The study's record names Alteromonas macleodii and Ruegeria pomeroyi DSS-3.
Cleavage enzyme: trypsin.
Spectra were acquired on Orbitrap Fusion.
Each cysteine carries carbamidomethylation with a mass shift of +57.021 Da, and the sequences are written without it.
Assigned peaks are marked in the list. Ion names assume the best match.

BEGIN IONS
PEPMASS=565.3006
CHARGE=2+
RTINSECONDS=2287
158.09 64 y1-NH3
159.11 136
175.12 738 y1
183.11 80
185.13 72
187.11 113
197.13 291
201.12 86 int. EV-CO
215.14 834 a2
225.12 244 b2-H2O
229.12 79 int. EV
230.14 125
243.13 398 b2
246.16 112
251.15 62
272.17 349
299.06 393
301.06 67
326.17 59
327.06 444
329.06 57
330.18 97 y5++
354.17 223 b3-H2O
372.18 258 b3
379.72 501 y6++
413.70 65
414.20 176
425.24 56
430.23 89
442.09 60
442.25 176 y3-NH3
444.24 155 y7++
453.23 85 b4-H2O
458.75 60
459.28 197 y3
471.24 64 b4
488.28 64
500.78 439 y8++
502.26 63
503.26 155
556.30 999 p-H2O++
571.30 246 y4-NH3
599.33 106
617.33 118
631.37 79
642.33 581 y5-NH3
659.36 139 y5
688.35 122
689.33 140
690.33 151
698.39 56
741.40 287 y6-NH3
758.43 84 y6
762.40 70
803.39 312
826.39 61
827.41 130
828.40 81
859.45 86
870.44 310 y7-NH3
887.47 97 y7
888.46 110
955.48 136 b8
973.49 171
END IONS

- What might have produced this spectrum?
  ELEVAEQRR
Assignment confidence: 99%
Competing matches: none close

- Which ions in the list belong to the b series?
  b2, b3, b4 and b8.